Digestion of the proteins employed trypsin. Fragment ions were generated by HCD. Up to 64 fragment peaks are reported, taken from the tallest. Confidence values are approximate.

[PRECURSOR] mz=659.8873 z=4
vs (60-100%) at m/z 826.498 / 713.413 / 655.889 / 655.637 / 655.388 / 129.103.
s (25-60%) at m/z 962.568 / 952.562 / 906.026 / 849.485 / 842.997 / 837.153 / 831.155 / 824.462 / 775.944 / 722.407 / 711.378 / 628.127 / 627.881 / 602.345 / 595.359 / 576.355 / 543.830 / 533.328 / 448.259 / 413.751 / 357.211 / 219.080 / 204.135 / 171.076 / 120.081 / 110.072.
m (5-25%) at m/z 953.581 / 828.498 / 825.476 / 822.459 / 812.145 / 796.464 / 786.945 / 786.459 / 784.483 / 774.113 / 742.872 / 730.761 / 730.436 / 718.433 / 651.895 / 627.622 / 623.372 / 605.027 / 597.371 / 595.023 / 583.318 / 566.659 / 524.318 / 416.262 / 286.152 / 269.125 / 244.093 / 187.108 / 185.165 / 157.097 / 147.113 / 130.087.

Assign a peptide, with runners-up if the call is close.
{"ERPSLQIKLKIEDFILHKMLGK": "99%"}

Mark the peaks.
110.072 → H immonium
120.081 → F immonium
129.103 → y1-18
130.087 → y1-17
147.113 → y1
187.108 → y2-17
204.135 → y2
269.125 → b2-17
286.152 → b2
357.211 → y6^2
413.751 → y7^2
448.259 → y4
524.318 → b9-18^2
533.328 → b9^2
543.830 → y9^2
566.659 → b14^3
576.355 → y5
583.318 → b5
597.371 → b10^2
605.027 → y15^3
655.388 → parent-18^4
655.637 → parent-17^4
655.889 → parent-17^4+i
711.378 → b6
713.413 → y6
718.433 → b12^2
722.407 → y12^2
730.436 → b18^3
774.113 → b19^3
775.944 → b13^2
786.459 → y13^2
796.464 → a7
824.462 → b7
826.498 → y7
842.997 → y14^2
849.485 → b14^2
906.026 → b15^2
952.562 → b8
962.568 → b16^2

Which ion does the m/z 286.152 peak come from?
The identity of the m/z 286.152 peak is b2: the first 2 residues (ER), charge 1+.

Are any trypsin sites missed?
The count is 3, after K8, K10 and K18.

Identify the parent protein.
Protein kinase C theta type (PRKCQ, Q04759), residues 367 to 388.

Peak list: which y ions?
y1, y2, y4, y5, y6, y7, y9, y12, y13, y14 and y15.